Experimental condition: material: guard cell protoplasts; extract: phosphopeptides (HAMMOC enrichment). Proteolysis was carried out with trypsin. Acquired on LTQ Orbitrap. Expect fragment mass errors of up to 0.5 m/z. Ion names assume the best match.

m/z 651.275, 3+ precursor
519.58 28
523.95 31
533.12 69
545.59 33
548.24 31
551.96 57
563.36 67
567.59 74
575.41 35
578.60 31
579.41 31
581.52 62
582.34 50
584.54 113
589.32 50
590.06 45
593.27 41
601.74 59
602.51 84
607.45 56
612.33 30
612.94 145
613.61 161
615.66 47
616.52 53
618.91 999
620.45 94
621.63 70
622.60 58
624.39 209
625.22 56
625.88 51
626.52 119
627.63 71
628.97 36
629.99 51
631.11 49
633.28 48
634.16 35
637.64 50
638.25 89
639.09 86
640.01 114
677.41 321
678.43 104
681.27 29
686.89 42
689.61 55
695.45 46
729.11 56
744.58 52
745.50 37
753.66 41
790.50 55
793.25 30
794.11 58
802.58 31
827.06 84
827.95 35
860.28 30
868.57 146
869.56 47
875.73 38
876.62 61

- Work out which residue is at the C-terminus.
  Residue: arginine (R).

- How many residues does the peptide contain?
  Peptide length = 17 residues.

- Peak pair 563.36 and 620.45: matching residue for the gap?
  Measured gap 57.09 versus residue mass 57.02: a match to glycine (G).

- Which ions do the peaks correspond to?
  * 563.36 = y5
* 584.54 = y15³⁺
* 618.91 = prec-H3PO4³⁺
* 620.45 = y6
* 638.25 = b10²⁺
* 677.41 = y7
* 678.43 = y7 13C
* 790.50 = y8
* 827.06 = y15-H3PO4²⁺

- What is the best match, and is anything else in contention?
  SNFQEDHS[Phospho]HIGGPGFSR
Probability correct: 0.95